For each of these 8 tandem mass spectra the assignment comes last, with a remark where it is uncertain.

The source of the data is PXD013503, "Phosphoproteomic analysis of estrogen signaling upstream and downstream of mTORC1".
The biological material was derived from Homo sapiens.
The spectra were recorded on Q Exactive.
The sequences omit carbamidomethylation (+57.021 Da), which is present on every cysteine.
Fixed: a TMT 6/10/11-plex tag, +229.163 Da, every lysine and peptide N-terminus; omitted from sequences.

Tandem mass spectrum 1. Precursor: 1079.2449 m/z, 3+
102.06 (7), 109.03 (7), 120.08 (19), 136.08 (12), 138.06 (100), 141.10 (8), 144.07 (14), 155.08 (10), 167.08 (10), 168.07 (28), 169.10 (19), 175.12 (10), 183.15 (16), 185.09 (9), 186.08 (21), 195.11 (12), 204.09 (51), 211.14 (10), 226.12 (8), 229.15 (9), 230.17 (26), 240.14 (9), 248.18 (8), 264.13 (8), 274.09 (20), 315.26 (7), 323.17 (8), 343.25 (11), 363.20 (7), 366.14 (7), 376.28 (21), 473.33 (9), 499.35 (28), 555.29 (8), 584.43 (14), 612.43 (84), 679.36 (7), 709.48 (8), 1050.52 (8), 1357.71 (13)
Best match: unidentified
Measured neutral mass: 3234.713 Da

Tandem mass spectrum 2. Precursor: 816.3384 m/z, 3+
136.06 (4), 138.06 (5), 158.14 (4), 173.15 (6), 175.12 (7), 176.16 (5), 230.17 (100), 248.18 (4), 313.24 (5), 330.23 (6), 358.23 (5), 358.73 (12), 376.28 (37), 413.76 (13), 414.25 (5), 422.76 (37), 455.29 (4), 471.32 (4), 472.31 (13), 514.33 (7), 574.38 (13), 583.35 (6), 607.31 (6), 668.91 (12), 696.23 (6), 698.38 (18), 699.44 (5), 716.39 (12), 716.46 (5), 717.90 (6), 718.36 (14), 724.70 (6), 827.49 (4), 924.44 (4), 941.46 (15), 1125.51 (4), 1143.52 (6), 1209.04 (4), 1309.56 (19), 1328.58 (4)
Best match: QRS[Phospho]DQDS[Phospho]DS[Phospho]DQPSRK 99%
Modified residues: phosphorylation on S3, phosphorylation on S7 and phosphorylation on S9
Precursor error: -1.5 ppm
Protein: RNA polymerase-associated protein CTR9 homolog (CTR9, Q6PD62)
Protein positions: 1079-1093
Measured neutral mass: 2445.993 Da
Fragment ions: 230.17: cleaved tag, 330.23: a1+, 358.23: b1+, 358.73: y4++, 376.28: y1+, 413.76: y5-H2O++, 414.25: y5-NH3++, 422.76: y5++, 514.33: b2+, 583.35: b3-H3PO4+, 698.38: b4-H3PO4+, 699.44: y4-NH3+, 716.46: y4+, 827.49: y5-NH3+, 941.46: b6-H3PO4+

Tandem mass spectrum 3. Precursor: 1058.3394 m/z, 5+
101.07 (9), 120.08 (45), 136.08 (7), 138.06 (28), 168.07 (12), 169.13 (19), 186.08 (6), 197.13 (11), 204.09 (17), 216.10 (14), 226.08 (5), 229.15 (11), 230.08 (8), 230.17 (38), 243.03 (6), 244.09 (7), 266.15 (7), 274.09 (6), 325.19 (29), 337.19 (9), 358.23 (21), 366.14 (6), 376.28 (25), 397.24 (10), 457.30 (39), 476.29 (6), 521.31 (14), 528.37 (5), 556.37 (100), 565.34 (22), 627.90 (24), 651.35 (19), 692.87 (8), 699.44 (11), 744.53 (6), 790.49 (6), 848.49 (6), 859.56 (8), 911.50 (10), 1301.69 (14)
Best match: no confident match
Measured neutral mass: 5286.661 Da

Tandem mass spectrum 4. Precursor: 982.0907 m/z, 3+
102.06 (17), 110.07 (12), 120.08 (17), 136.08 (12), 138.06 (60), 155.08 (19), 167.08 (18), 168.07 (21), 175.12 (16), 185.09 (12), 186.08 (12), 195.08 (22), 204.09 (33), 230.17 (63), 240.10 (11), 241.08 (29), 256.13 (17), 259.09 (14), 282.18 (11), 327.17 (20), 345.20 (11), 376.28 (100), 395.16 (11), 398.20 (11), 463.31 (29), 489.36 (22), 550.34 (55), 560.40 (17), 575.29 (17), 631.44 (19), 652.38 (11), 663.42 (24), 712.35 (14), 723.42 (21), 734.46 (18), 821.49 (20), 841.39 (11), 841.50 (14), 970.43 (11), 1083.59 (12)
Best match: DTEHEES[Phospho]S[Phospho]NDDLVDFSALSSK as its M+1 isotope 98%
Modified residues: phosphorylation on S7 and phosphorylation on S8
Protein: Zinc finger protein castor homolog 1 (CASZ1, Q86V15)
Protein positions: 714-734
Measured neutral mass: 2943.250 Da (M+1 peak)
Fragment ions: 102.06: imm E, 110.07: imm H, 120.08: imm F, 230.17: cleaved tag, 345.20: b1+, 376.28: y1+, 463.31: y2+, 550.34: y3+, 575.29: b3+, 663.42: y4+, 712.35: b4+, 734.46: y5+, 821.49: y6+, 841.39: b5+, 970.43: b6+, 1083.59: y8+

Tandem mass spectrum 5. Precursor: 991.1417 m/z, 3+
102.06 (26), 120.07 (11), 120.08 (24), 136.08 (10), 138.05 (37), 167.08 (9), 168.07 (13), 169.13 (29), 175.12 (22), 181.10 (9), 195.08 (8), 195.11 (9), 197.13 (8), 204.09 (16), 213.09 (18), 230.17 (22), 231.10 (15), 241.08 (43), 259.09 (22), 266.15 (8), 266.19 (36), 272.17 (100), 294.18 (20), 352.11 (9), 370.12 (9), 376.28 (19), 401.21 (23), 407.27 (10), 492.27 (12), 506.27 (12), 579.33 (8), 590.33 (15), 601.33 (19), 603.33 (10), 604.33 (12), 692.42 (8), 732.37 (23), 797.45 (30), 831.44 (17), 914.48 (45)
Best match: unassigned
Measured neutral mass: 2970.403 Da

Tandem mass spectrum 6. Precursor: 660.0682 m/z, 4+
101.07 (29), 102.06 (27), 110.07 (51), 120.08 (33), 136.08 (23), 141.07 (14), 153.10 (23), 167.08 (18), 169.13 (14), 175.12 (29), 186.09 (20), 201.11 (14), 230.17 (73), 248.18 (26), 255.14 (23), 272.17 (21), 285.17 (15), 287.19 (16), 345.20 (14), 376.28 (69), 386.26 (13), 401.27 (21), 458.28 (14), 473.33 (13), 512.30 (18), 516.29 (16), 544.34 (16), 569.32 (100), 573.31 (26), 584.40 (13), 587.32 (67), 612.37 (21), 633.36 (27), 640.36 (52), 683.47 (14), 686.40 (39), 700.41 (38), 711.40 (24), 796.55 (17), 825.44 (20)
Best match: no reliable match
Measured neutral mass: 2636.244 Da

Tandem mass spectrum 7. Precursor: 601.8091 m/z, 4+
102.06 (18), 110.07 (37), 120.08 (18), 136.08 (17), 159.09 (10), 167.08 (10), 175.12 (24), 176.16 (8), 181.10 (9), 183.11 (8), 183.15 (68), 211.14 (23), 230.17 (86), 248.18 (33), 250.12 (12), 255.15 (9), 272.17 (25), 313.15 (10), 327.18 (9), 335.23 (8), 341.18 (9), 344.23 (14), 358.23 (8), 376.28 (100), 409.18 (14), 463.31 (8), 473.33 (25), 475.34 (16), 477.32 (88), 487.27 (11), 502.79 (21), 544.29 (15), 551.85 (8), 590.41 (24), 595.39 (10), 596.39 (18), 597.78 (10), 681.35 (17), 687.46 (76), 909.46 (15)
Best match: QEGHLDSES[Phospho]PTNIPLTK 75%; alternatively QEGHLDS[Phospho]ESPTNIPLTK 20%
These differ only in where the modification sits.
Protein: Pleckstrin homology domain-containing family G member 2 (PLEKHG2, Q9H7P9)
Protein positions: 1041-1057
Measured neutral mass: 2403.207 Da
Fragment ions for the leading candidate: 102.06: imm E, 110.07: imm H, 183.15: IP-CO internal, 211.14: IP internal, 230.17: cleaved tag, 313.15: PTN internal, 335.23: y4-H2O++, 341.18: b4++, 344.23: y4++, 358.23: b1+, 376.28: y1+, 477.32: y2+, 487.27: b2+, 544.29: b3+, 590.41: y3+, 597.78: b9-H3PO4++, 681.35: b4+, 687.46: y4+, 909.46: b6+

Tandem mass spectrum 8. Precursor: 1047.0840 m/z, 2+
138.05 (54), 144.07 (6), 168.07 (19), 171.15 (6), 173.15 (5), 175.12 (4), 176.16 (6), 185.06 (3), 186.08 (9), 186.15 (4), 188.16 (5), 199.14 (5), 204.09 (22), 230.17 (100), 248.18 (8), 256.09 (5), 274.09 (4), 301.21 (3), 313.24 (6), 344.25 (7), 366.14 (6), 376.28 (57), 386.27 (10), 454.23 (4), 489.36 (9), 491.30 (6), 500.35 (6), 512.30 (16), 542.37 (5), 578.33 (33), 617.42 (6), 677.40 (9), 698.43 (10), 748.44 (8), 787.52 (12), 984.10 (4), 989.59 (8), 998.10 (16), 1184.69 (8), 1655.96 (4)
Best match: RRSS[Phospho]LPNGEGLQLK 55%; alternatively RRS[Phospho]SLPNGEGLQLK 40%
These differ only in where the modification sits.
Protein: Protein phosphatase 1H (PPM1H, Q9ULR3)
Protein positions: 121-134
Measured neutral mass: 2092.153 Da
Fragment ions for the leading candidate: 230.17: cleaved tag, 376.28: y1+, 386.27: b1+, 489.36: y2+, 542.37: b2+, 617.42: y3+, 698.43: b4-H3PO4+, 787.52: y5+, 998.10: parent-H3PO4++, 1184.69: y9+